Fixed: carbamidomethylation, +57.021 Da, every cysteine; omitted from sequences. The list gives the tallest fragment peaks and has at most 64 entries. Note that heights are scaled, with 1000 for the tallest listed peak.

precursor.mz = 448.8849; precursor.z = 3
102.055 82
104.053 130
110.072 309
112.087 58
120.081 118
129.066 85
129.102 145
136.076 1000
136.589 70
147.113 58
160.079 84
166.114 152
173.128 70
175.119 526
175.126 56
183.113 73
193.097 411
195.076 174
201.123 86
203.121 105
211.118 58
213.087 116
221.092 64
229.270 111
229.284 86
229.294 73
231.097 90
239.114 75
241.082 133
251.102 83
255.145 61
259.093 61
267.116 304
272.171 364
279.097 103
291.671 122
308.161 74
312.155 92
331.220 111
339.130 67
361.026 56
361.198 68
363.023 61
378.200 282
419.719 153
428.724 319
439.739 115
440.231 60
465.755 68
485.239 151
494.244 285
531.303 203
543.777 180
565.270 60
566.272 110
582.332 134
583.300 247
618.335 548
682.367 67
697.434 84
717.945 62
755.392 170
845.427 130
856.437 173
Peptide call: EEVMTHSGLWR [99%]
Formula: C58H89N17O18S
Theoretical neutral mass: 1343.6292 Da
Error: +2.7 ppm
Intensity explained: 40%
Bonds covered: 8 of 10
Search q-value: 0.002
Residues the ladder does not order: G8-L9
Peak identities:
- y1+, 175.12
- y2+, 361.20
- y4+, 531.30
- y5+, 618.34
- y6+, 755.39
- y6++, 378.20
- y7+, 856.44
- y7++, 428.72
- y8++, 494.24
- y9++, 543.78
- b2+, 259.09
- y7-H2O++, 419.72
- y8-H2O++, 485.24
- b2-H2O+, 241.08
- a1+, 102.06
- a2+, 231.10
- immonium M, 104.05
- immonium H, 110.07
- immonium R-NH3, 112.09

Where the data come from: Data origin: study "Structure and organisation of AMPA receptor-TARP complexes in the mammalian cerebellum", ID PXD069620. This one is from Sus scrofa domesticus. Experimental condition: material: cerebellar synaptosome AMPA receptor complexes; treatment: GluA4 nanobody (Nb74) pull-down. The proteins were cleaved with trypsin. Spectra from Q Exactive Plus, fragmentation method HCD.